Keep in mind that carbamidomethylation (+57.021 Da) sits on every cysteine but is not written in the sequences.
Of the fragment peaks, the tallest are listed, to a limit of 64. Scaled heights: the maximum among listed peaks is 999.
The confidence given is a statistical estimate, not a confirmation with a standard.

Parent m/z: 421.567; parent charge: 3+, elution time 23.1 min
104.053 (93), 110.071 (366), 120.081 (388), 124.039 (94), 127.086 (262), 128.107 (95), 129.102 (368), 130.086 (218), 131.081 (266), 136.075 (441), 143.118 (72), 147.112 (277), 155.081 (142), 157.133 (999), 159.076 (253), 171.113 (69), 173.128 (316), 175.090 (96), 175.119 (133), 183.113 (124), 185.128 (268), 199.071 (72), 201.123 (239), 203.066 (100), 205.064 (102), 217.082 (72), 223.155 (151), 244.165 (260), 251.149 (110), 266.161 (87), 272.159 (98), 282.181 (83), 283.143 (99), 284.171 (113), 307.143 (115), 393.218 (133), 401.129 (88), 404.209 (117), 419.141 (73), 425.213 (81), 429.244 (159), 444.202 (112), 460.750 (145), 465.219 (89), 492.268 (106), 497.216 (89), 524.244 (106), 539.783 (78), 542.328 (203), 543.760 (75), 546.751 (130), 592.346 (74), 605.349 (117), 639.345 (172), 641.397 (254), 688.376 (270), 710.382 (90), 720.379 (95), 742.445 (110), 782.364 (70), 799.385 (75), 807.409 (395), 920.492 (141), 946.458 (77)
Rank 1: ALSALSDLHAHK
ID confidence: confident, 99%
Modifications: none
Formula: C55H91N17O17
Calculated mass: 1261.6779 Da
Matched intensity: 39%
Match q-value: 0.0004
Neutral mass: 1261.679 Da
Order taken from the database: A1-L2, H9-A10
Fragment annotation: 147.112 [y1 +K] | 284.171 [y2 +H] | 492.268 [y4 +HA] | 605.349 [y5 +L] | 720.379 [y6 +D] | 807.409 [y7 +S] | 404.209 [y7 2+] | 920.492 [y8 +L] | 460.750 [y8 2+] | 539.783 [y10 2+ +SA] | 185.128 [b2 +AL] | 272.159 [b3 +S] | 129.102 [y1-H2O] | 130.086 [y1-NH3] | 266.161 [y2-H2O] | 157.133 [a2] | 244.165 [a3] | 110.071 [imm. H]

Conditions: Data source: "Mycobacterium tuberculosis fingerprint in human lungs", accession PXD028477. Species listed for the study: Homo sapiens and Mycobacterium tuberculosis H37Rv. enzyme=trypsin. The mass spectrometer used for acquisition was Q Exactive HF-X.